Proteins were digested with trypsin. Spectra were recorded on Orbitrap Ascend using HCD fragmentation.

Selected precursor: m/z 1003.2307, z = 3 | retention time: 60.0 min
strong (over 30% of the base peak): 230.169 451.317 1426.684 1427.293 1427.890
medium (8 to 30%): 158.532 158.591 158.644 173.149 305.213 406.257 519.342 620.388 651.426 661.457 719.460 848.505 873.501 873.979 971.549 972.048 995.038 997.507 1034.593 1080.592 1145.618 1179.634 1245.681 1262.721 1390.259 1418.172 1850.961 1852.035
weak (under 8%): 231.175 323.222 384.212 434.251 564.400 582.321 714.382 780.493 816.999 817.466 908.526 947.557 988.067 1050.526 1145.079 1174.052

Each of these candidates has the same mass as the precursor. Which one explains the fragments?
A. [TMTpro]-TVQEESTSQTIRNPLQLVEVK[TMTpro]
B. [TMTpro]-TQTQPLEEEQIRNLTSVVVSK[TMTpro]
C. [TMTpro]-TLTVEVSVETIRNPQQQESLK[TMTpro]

The peptide is [TMTpro]-TLTVEVSVETIRNPQQQESLK[TMTpro] (C). Matched b and y ions by option: 3 for A, 2 for B and 15 for C.

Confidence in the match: 99%
Labelled peaks: 305.213 -> cleaved tag; 406.257 -> b1; 451.317 -> y1; 519.342 -> b2; 564.400 -> y2; 620.388 -> b3; 651.426 -> y3; 719.460 -> b4; 780.493 -> y4; 848.505 -> b5; 873.501 -> y12++; 873.979 -> b13++; 908.526 -> y5; 947.557 -> b6; 1034.593 -> b7; 1080.592 -> y16++; 1262.721 -> b9